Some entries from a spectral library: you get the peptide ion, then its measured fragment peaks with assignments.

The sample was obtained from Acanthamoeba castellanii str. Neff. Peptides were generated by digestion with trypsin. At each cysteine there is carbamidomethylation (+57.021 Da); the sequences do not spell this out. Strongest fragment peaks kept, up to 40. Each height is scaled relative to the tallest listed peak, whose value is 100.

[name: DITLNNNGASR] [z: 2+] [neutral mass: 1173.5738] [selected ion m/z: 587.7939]
102.092:13
125.709:1
141.102:2
156.102:4
175.119:6 "y1"
183.113:2
187.144:23 "int. IT-CO"
197.129:2 "int. IT-H2O"
201.123:72 "a2"
201.989:1
203.111:3
215.139:3 "int. IT"
229.118:15 "b2"
237.124:2
244.543:2
262.151:3 "y2"
285.188:3
312.156:20 "b3-H2O"
330.166:9 "b3"
344.729:2
385.269:2
390.212:9 "y4"
391.293:2
397.244:3
403.206:4
504.252:11 "y5"
595.992:2
601.269:3 "y6-NH3"
618.294:30 "y6"
635.722:2
715.316:23 "y7-NH3"
732.336:100 "y7"
743.302:3
758.418:3
771.532:3
828.398:6 "y8-NH3"
845.428:25 "y8"
846.420:9
929.457:3
946.464:44 "y9"
$$$$
Assignment confidence: 0.99

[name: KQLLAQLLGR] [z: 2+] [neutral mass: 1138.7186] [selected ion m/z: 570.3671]
101.071:5 "immonium Q"
120.082:2
120.415:3
129.102:33
136.076:8
159.825:2
170.023:2
171.221:3
175.119:12 "y1"
197.128:3
230.114:5
242.150:4
257.162:4 "b2"
357.786:4
410.195:100
411.204:2
446.530:4
458.307:4 "y4"
458.588:4
472.287:3
529.344:12
657.403:17 "y6"
684.249:4
733.005:4
770.482:25 "y7"
881.531:6
898.553:28
899.545:17
958.716:5
1011.622:25 "y9"
$$$$
Assignment confidence: 0.99